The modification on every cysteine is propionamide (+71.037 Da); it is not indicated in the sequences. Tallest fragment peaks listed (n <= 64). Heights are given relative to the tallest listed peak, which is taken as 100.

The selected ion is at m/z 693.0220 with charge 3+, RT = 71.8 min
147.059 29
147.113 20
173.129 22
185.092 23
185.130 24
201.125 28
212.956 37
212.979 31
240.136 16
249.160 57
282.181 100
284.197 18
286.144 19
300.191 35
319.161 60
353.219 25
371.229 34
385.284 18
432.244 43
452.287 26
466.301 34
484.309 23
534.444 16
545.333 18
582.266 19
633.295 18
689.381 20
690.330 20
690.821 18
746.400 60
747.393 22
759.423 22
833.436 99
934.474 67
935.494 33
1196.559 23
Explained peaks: 282.181 (b3-18) | 833.436 (y9) | 934.474 (y10) | 319.161 (y3) | 746.400 (y8) | 432.244 (y4) | 300.191 (b3) | 371.229 (internal SVLA) | 466.301 (b5-18) | 201.125 (b2) | 185.130 (internal LA) | 484.309 (b5) | 185.092 (internal PS) | 173.129 (a2) | 690.330 (y14(2+)) | 689.381 (y7) | 147.113 (y1) | 633.295 (y13-17(2+)) | 545.333 (y5) | 284.197 (internal VLA)
Proposed peptide: LSVLAVDPSSCTSGGSLLGDK
Chance of being right: 99%
Molecular formula: C87H149N23O33S; Mass error: +1.6 ppm; Bond coverage: 12 of 20; Source protein: MMAA protein (MMAA, A6QQI8); Observed mass: 2076.044 Da; Stretches of unproven order: L1-S2, L4-A5, V6-D7, P8-C11, G15-S16, G19-D20

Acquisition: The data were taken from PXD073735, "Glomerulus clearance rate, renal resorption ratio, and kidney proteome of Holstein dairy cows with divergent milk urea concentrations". The analysed material came from Bos taurus. Sample conditions: strain: German Holstein; material: kidney cortex and medulla; medium: total mixed ration, 15% crude protein. The digest was prepared with trypsin. Recorded on Q Exactive HF.